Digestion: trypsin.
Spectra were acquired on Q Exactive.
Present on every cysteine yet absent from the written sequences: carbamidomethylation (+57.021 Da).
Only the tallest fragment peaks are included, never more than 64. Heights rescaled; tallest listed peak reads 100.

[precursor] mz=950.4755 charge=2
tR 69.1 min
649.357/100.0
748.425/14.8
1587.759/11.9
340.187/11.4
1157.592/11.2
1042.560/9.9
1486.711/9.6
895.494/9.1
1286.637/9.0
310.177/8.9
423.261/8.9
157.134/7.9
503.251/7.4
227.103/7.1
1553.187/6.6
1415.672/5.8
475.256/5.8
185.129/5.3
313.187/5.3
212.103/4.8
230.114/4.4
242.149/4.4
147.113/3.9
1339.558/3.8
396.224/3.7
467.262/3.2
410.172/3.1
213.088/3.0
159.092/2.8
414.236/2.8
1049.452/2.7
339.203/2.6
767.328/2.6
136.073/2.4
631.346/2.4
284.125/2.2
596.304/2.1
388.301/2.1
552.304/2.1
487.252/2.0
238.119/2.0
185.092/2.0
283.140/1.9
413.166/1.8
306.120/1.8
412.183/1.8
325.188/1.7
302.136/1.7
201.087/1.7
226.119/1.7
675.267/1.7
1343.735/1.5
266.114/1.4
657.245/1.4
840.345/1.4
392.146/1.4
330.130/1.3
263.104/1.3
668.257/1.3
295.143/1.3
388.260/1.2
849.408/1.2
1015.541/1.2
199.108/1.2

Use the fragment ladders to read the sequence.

From precursor m/z 950.4755 and charge 2+, the neutral mass comes to 1898.936 Da.

y-ion series, C-terminus onward, starting at 19.018 (water plus a proton):
y1 147.113: +128.095 = K
y2 310.177: +163.064 = Y
y3 423.261: +113.084 = L/I
y4 552.304: +129.043 = E
y5 649.357: +97.053 = P
y6 748.425: +99.068 = V
y7 895.494: +147.069 = F
y8 1042.560: +147.066 = F
y9 1157.592: +115.032 = D
y10 1286.637: +129.045 = E
y11 1415.672: +129.035 = E
y12 1486.711: +71.039 = A
y13 1587.759: +101.048 = T
MH+ minus the last y ion: 312.18 = tentatively R + R

Take a proton (1.007) as the start and read the b series from the N-terminus:
b2 185.129: +184.122 = possibly A + L/I
b3 313.187: +128.058 = Q
b4 414.236: +101.049 = T

That gives <184.122>QTAEEDFFVPELYK; these steps do not settle the rest. Each L may be isoleucine.

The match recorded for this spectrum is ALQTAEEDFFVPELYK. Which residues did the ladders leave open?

184.122 = AL (calculated 184.121)
The peptide's calculated mass is 1898.930 Da.

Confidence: secure
Matched peaks:
| m/z | ion |
|---|---|
| 147.113 | y1 |
| 310.177 | y2 |
| 423.261 | y3 |
| 552.304 | y4 |
| 649.357 | y5 |
| 748.425 | y6 |
| 895.494 | y7 |
| 1042.560 | y8 |
| 1157.592 | y9 |
| 1286.637 | y10 |
| 1415.672 | y11 |
| 1486.711 | y12 |
| 1587.759 | y13 |
| 185.129 | b2 |
| 313.187 | b3 |
| 414.236 | b4 |
| 631.346 | y5-H2O |
| 849.408 | y14-H2O(2+) |
| 396.224 | b4-H2O |
| 467.262 | b5-H2O |
| 596.304 | b6-H2O |
| 157.134 | a2 |
| 199.108 | int(PE-CO) |
| 201.087 | int(AE) |
| 212.103 | int(QT-H2O) |
| 227.103 | int(PE) |
| 230.114 | int(QT) |
| 242.149 | int(LQ) |
| 263.104 | int(DF) |
| 284.125 | int(TAE-H2O) |
| 295.143 | int(FF) |
| 302.136 | int(TAE) |
| 330.130 | int(AEE) |
| 340.187 | int(PEL) |
| 392.146 | int(EDF) |
| 410.172 | int(DFF) |
| 503.251 | int(PELY) |
| 136.073 | Y immonium |